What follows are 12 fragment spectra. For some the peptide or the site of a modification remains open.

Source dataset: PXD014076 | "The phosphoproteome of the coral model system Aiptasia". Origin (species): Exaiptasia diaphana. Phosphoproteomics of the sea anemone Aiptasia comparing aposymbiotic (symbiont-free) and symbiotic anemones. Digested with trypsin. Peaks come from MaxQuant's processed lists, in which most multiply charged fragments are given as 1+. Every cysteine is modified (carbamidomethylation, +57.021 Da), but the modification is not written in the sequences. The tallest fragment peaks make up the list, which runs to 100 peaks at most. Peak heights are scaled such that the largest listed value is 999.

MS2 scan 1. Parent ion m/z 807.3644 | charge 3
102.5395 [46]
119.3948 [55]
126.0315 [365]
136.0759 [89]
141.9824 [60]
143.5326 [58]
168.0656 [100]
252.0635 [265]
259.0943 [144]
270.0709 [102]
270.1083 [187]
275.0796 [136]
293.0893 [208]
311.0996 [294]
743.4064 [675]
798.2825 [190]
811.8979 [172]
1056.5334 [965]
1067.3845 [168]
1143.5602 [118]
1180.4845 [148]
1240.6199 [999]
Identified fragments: y7 (743.4064), y10 (1056.5334), y11 (1143.5602), y12 (1240.6199), y16++ (811.8979), b7 (798.2825), b10 (1067.3845), int(PGD) (270.1083)
Best candidate: S(ph)HSFTSAPGDLPSPSEPSPSISR - very low, 35%; alternatively SHS(ph)FTSAPGDLPSPSEPSPSISR - very low, 30%; alternatively SHSFT(ph)SAPGDLPSPSEPSPSISR - very low, 15%; alternatively SHSFTS(ph)APGDLPSPSEPSPSISR - very low, 10%
The doubt is over which residue is modified.

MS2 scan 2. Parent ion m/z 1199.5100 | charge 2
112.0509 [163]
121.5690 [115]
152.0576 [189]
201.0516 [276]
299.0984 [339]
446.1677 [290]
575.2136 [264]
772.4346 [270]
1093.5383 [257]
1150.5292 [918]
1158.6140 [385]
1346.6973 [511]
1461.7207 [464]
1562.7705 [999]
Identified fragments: y6 (772.4346), y10 (1158.6140), y12 (1346.6973), y13 (1461.7207), y14 (1562.7705), b3-H3PO4 (299.0984), b4-H3PO4 (446.1677), b5-H3PO4 (575.2136), parent-H3PO4++ (1150.5292)
Best candidate: DNS(ph)FEYTDSTGTDLHEFIVK - fairly high, 90%
Share of listed intensity explained: 82%

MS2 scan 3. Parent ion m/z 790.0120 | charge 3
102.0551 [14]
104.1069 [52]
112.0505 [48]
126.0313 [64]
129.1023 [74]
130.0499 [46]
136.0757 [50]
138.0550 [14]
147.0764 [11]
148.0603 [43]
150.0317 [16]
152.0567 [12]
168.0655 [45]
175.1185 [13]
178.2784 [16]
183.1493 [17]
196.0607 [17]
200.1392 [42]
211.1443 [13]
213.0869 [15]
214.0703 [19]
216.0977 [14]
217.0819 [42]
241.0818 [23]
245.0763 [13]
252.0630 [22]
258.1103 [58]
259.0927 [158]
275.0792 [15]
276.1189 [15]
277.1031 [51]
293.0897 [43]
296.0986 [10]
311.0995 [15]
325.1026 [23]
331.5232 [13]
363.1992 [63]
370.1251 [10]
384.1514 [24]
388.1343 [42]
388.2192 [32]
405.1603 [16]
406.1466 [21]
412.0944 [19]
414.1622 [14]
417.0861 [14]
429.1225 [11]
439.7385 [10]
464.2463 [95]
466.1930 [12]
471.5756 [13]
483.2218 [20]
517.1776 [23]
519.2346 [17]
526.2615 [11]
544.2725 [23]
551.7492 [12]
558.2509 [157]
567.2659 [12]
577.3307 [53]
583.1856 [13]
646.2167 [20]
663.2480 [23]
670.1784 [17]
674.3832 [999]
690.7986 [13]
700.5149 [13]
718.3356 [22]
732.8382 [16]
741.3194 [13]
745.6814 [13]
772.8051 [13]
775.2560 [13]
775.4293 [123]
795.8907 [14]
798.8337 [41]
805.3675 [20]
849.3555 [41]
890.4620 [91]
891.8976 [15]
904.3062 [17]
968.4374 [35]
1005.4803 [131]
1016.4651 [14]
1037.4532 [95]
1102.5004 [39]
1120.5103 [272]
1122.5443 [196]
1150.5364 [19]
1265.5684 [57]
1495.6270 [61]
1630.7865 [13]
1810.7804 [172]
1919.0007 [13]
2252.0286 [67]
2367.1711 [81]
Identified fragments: y1 (175.1185), y3 (363.1992), y4 (464.2463), y5 (577.3307), y6 (674.3832), y7 (775.4293), y7++ (388.2192), y8 (890.4620), y9 (1005.4803), y10 (1120.5103), b2 (200.1392), b5 (544.2725), b7 (718.3356), b8 (805.3675), b9 (968.4374), y10-H2O (1102.5004), y10-H2O++ (551.7492), b5-H2O (526.2615), b10-H3PO4 (1037.4532), b10-H3PO4++ (519.2346), b11-H3PO4 (1150.5364), b12-H3PO4 (1265.5684), b13-H3PO4++ (690.7986), b14-H3PO4 (1495.6270), b15-H3PO4++ (798.8337), int(PL-CO) (183.1493), int(PL) (211.1443), int(SQ) (216.0977), int(ES) (217.0819), immonium E (102.0551), immonium Y (136.0757)
Best candidate: AKESQSSSYS(ph)IDDDTPLTSTR - high, 98%
Share of listed intensity explained: 54%

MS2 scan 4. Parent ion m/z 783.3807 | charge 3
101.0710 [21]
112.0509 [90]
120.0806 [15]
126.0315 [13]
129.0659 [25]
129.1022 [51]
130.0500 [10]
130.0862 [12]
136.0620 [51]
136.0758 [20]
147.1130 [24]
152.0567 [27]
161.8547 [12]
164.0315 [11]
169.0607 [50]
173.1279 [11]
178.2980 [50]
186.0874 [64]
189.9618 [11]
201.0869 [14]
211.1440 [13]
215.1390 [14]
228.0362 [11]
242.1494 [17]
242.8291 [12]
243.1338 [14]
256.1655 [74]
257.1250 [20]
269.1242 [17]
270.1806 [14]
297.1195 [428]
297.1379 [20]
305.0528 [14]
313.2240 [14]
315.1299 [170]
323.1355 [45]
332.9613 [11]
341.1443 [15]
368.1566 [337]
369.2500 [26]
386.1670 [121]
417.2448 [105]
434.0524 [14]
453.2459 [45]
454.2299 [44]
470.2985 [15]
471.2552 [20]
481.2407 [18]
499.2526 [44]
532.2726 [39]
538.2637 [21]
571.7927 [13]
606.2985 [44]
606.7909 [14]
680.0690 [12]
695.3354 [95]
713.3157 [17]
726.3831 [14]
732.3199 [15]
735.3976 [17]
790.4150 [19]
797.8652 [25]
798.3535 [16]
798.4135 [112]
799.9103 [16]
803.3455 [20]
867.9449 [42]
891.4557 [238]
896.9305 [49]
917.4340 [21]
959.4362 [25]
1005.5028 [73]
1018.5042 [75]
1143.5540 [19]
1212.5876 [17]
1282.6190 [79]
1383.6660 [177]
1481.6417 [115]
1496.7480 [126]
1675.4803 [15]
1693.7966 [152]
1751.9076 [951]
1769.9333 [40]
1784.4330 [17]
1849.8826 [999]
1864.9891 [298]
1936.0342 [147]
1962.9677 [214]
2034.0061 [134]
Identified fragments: y1 (147.1130), y4 (417.2448), y5 (532.2726), y6 (695.3354), y8 (891.4557), y9 (1005.5028), y13 (1481.6417), y14++ (797.8652), y15 (1693.7966), y16++ (896.9305), y17 (1849.8826), y18 (1962.9677), y19 (2034.0061), b3 (315.1299), b4 (386.1670), b5 (499.2526), y1-H2O (129.1022), y1-NH3 (130.0862), y11-H3PO4++ (606.2985), y12-H3PO4 (1282.6190), y13-H3PO4 (1383.6660), y13-H2O++ (732.3199), y14-H3PO4 (1496.7480), y15-H3PO4++ (798.4135), y17-H3PO4 (1751.9076), y18-H3PO4 (1864.9891), y19-H3PO4 (1936.0342), b2-H2O (169.0607), b3-H2O (297.1195), b4-H2O (368.1566), b5-H2O (481.2407), b6-H2O (538.2637), a5 (471.2552), int(GQ) (186.0874), int(IT) (215.1390), int(AIG) (242.1494), int(GVV) (256.1655), int(GQA) (257.1250), int(IGV) (270.1806), int(IGVV) (369.2500), immonium Q (101.0710), immonium Y (136.0758)
Best candidate: EGQAIGVVITAS(ph)HNPVYDNGVK - high, 98%
Share of listed intensity explained: 84%

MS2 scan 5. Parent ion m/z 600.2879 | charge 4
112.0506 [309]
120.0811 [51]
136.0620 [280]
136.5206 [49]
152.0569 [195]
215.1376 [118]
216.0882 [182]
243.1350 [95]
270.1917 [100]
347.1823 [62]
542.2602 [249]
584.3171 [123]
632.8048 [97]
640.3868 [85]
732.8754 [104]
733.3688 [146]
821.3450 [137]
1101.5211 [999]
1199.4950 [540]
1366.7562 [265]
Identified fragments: y10++ (632.8048), y12++ (732.8754), b2 (243.1350), b8 (821.3450), y12-H3PO4 (1366.7562), a2 (215.1376), immonium F (120.0811)
Best candidate: LEGGSDFDLSILDRS(ph)PSPERK - very low, 30%; alternatively LEGGSDFDLSILDRSPS(ph)PERK - very low, 25%
The doubt is over which residue is modified.

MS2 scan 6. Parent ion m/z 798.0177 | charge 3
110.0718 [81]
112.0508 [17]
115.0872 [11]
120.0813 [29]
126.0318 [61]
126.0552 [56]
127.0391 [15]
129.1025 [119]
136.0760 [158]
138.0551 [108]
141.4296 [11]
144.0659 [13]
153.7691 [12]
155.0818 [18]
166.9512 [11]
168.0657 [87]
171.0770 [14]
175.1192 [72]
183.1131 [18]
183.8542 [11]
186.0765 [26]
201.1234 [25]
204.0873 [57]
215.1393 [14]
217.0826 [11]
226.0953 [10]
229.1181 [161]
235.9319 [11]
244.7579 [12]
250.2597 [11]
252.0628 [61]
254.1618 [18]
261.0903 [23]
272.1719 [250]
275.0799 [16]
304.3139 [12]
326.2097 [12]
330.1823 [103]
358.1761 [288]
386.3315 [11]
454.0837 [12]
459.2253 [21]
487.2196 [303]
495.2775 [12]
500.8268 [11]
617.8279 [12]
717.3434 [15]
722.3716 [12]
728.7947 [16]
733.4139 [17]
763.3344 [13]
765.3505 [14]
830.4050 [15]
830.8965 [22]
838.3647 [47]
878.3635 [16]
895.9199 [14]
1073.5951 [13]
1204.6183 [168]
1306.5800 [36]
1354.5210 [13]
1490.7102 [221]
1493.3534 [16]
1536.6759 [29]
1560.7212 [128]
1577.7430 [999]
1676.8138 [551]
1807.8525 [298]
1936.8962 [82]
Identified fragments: y1 (175.1192), y2 (272.1719), y15++ (838.3647), b3 (358.1761), b4 (487.2196), y2-H2O (254.1618), y11-H3PO4 (1204.6183), y13-H3PO4++ (717.3434), y14-H3PO4 (1490.7102), y15-H3PO4 (1577.7430), y16-H3PO4 (1676.8138), y17-H3PO4 (1807.8525), y18-H3PO4 (1936.8962), a3 (330.1823), a4 (459.2253), int(VE-CO) (201.1234), int(SE) (217.0826), int(VE) (229.1181), int(EM) (261.0903), immonium H (110.0718), immonium F (120.0813)
Best candidate: (pyro)-QFVEMVSGNDSEVRPSAHS(ph)PR - medium, 75%; alternatively (pyro)-QFVEMVSGNDSEVRPS(ph)AHSPR - very low, 10%
The doubt is over which residue is modified.

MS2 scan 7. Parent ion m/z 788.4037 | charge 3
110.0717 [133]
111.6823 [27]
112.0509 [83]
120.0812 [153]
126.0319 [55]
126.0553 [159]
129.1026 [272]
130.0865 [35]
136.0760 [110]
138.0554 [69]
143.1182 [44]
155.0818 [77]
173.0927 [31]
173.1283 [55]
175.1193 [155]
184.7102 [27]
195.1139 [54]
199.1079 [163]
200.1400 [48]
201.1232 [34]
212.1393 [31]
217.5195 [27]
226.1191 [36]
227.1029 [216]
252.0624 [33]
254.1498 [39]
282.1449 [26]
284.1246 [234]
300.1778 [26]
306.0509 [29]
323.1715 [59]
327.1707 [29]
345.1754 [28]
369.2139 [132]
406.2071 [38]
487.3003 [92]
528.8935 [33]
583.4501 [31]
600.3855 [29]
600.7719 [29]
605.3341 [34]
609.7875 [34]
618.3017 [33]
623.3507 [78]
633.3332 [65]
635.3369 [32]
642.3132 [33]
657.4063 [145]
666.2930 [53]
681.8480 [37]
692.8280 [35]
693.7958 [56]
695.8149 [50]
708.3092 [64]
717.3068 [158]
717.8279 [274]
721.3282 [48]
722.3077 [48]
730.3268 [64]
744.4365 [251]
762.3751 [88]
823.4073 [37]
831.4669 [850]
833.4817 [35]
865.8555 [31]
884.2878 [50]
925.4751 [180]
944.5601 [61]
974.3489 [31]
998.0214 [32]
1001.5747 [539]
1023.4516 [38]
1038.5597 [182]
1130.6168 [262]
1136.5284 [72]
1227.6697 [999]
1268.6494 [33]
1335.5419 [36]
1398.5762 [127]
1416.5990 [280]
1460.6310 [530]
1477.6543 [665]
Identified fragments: y1 (175.1193), y4 (487.3003), y5 (600.3855), y6 (657.4063), y7 (744.4365), y8 (831.4669), y9 (944.5601), y10 (1001.5747), y11 (1130.6168), y12 (1227.6697), b2 (200.1400), b7 (721.3282), b11 (1023.4516), b12 (1136.5284), y12-H2O++ (605.3341), b7-H3PO4 (623.3507), b11-H3PO4 (925.4751), b12-H3PO4 (1038.5597), int(PG) (155.0818), int(VT-CO) (173.1283), int(PE-CO) (199.1079), int(VT) (201.1232), int(PE) (227.1029), int(PGV) (254.1498), int(PEG) (284.1246), int(GVTS) (345.1754)
Best candidate: KAST(ph)PGVTSGGLPEGLSSGLAQLR - low, 50%; alternatively KAS(ph)TPGVTSGGLPEGLSSGLAQLR - low, 45%
The doubt is over which residue is modified.

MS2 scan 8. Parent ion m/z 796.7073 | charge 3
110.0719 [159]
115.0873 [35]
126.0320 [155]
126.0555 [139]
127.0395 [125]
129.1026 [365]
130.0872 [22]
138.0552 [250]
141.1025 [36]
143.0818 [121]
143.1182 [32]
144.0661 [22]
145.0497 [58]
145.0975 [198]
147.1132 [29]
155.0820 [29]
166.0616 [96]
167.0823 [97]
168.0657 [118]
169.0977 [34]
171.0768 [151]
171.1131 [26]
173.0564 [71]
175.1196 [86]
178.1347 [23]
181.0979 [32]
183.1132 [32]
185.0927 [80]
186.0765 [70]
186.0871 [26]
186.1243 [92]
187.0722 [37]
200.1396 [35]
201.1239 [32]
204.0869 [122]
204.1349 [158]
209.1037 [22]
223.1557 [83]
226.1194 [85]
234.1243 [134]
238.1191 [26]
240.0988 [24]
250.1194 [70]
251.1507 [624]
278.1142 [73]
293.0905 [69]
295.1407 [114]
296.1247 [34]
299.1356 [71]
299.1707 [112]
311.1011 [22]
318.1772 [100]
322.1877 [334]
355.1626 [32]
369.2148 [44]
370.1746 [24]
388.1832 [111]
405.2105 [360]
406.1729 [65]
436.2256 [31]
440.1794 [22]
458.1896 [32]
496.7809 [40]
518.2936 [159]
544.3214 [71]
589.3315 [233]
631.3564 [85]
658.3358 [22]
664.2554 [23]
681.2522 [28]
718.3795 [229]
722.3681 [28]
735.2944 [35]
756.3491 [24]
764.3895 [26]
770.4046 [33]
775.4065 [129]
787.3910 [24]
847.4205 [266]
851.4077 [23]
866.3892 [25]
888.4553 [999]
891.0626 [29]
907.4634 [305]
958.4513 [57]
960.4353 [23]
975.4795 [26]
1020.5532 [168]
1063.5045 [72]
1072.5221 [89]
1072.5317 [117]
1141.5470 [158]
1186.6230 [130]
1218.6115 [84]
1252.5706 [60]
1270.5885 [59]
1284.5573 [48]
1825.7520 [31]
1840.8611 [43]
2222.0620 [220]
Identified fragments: y1 (147.1132), y2 (204.1349), y3 (318.1772), y4 (405.2105), y5 (518.2936), y6 (589.3315), y7 (718.3795), y8 (847.4205), y9 (975.4795), y10 (1072.5317), b2 (251.1507), b3 (322.1877), b9 (907.4634), b10 (1020.5532), y1-H2O (129.1026), y1-NH3 (130.0872), y2-H2O (186.1243), y4-NH3 (388.1832), y9-NH3 (958.4513), y11-H3PO4 (1141.5470), y12-H3PO4 (1270.5885), y18-H3PO4 (1840.8611), b12-H3PO4 (1218.6115), b13-H3PO4++ (658.3358), b14-H3PO4++ (722.3681), b16-H3PO4++ (851.4077), b21-H3PO4++ (1072.5221), a2 (223.1557), int(PQE) (355.1626), int(QEEA) (458.1896), immonium H (110.0719)
Best candidate: LHAKPSESGIES(ph)PQEEALSNGK - high, 99%
Share of listed intensity explained: 45%

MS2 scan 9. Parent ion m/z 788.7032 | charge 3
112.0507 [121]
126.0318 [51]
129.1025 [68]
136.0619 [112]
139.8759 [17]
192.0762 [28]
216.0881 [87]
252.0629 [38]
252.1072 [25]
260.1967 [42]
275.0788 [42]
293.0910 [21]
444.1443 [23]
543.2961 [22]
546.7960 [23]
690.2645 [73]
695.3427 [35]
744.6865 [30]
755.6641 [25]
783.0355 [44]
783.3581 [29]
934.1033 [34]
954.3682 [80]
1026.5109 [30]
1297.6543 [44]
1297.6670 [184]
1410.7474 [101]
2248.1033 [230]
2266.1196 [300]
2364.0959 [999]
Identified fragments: y2 (260.1967), y9++ (543.2961), y11 (1297.6670), y12 (1410.7474), b8 (954.3682), y1-H2O (129.1025), parent-NH3+++ (783.0355), parent (2364.0959)
Best candidate: KS(ph)SVNENDLPDEKENPVELK - very low, 30%; alternatively KSS(ph)VNENDLPDEKENPVELK - very low, 25%
The doubt is over which residue is modified.

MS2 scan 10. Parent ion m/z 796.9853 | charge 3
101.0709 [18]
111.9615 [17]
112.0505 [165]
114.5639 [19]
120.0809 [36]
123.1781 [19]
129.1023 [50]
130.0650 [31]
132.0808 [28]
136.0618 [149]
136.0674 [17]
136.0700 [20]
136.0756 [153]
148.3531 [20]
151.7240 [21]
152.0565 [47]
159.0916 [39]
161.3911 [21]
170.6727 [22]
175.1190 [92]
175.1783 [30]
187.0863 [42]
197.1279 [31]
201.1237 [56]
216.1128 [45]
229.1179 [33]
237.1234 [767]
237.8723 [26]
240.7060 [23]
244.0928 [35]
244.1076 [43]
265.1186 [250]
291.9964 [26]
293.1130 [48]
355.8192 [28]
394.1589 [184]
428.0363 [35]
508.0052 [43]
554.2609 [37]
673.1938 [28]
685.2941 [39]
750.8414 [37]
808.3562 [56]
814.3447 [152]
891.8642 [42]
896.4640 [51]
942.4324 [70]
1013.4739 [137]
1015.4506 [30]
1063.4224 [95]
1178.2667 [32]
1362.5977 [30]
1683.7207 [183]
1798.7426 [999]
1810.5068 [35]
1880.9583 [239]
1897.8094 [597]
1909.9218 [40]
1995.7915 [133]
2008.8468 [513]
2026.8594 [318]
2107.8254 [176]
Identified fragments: y1 (175.1190), y4 (554.2609), y5 (685.2941), y6 (814.3447), y7 (942.4324), y8 (1013.4739), y16 (1995.7915), b2 (265.1186), b3 (394.1589), y14-H3PO4 (1683.7207), y15-H3PO4 (1798.7426), y16-H3PO4 (1897.8094), y17-H3PO4 (2026.8594), y17-NH3 (2107.8254), a2 (237.1234), int(EV-CO) (201.1237), int(EV) (229.1179), int(YE) (293.1130), immonium Y (136.0756)
Best candidate: TYEVDS(ph)DEEDIAKEMTYDR - high, 99%
Share of listed intensity explained: 65%

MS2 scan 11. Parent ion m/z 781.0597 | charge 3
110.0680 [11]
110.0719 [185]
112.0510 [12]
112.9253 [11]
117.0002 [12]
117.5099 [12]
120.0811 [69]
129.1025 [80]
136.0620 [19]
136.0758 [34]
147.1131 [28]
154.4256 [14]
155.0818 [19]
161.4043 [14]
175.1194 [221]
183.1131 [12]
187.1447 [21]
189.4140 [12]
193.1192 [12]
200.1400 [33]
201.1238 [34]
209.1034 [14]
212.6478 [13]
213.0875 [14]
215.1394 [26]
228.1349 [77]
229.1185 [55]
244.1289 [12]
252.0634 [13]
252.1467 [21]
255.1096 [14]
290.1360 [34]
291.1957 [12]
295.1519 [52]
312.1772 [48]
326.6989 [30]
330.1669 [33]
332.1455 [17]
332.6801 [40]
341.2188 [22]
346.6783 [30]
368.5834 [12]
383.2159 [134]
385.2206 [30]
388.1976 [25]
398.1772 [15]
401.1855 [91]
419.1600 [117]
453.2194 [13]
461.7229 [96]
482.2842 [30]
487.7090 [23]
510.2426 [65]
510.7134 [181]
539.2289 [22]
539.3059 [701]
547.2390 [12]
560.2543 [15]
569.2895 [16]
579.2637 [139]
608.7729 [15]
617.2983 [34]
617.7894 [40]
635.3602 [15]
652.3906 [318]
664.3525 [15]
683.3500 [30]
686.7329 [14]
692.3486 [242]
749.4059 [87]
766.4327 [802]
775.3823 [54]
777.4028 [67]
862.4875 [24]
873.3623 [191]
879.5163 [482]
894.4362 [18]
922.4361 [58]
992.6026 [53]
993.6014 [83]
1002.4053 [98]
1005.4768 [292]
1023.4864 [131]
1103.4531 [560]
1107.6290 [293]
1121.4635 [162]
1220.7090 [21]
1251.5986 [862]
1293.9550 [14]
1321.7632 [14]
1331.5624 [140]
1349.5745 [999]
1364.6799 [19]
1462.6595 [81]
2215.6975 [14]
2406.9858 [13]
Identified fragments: y1 (175.1194), y2 (312.1772), y3 (383.2159), y4 (482.2842), y5 (539.3059), y6 (652.3906), y6++ (326.6989), y7 (766.4327), y8 (879.5163), y9 (992.6026), y10 (1107.6290), y11 (1220.7090), y12 (1321.7632), b4 (510.2426), b8++ (510.7134), b9 (1121.4635), b11 (1349.5745), b12 (1462.6595), y2-NH3 (295.1519), y6-NH3 (635.3602), y7-NH3 (749.4059), y8-NH3 (862.4875), b2-NH3 (255.1096), b5-H3PO4 (579.2637), b5-H3PO4++ (290.1360), b6-H3PO4 (692.3486), b6-H3PO4++ (346.6783), b7-H2O (873.3623), b8-H3PO4 (922.4361), b8-H2O (1002.4053), b8-H3PO4++ (461.7229), b9-H3PO4 (1023.4864), b9-H2O (1103.4531), b10-H2O++ (608.7729), b11-H3PO4 (1251.5986), b11-H2O (1331.5624), b12-H3PO4 (1364.6799), parent-NH3+++ (775.3823), int(IT-CO) (187.1447), int(LN-CO) (200.1400), int(LD-CO) (201.1238), int(AH) (209.1034), int(IT) (215.1394), int(LN) (228.1349), int(LD) (229.1185), int(TLD) (330.1669), int(TET) (332.1455), int(LLN) (341.2188), immonium H (110.0719)
Best candidate: DRTHS(ph)ITETLDLLNLGVAHR - high, 98%
Share of listed intensity explained: 84%

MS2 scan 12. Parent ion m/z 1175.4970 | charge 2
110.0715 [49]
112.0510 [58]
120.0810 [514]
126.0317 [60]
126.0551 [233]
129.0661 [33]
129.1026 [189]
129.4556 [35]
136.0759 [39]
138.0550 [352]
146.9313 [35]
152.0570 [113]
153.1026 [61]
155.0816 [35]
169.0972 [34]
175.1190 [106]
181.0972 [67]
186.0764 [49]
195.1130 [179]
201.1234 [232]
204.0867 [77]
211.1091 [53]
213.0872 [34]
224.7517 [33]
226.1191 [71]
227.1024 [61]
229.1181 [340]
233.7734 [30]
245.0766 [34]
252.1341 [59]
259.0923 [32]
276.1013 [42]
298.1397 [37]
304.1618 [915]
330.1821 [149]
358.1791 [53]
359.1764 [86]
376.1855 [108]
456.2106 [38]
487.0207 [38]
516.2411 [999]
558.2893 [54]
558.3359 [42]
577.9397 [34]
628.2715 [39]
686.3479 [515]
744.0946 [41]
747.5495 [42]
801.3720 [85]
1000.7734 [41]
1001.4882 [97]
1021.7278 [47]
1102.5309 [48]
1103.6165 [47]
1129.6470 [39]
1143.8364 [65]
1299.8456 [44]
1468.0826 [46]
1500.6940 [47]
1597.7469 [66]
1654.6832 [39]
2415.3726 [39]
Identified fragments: y1 (175.1190), y2 (304.1618), y4 (516.2411), y6 (686.3479), y7 (801.3720), y9 (1001.4882), y10 (1102.5309), b2 (229.1181), b3 (376.1855), b2-H2O (211.1091), b3-H2O (358.1791), b5-H3PO4 (558.2893), a2 (201.1234), int(PA) (169.0972), int(PD) (213.0872), int(DE) (245.0766), int(PAE) (298.1397), immonium F (120.0810)
Best candidate: EVFVT(ph)PAES(ph)QTSIDGIPDER - fairly high, 95%
Share of listed intensity explained: 58%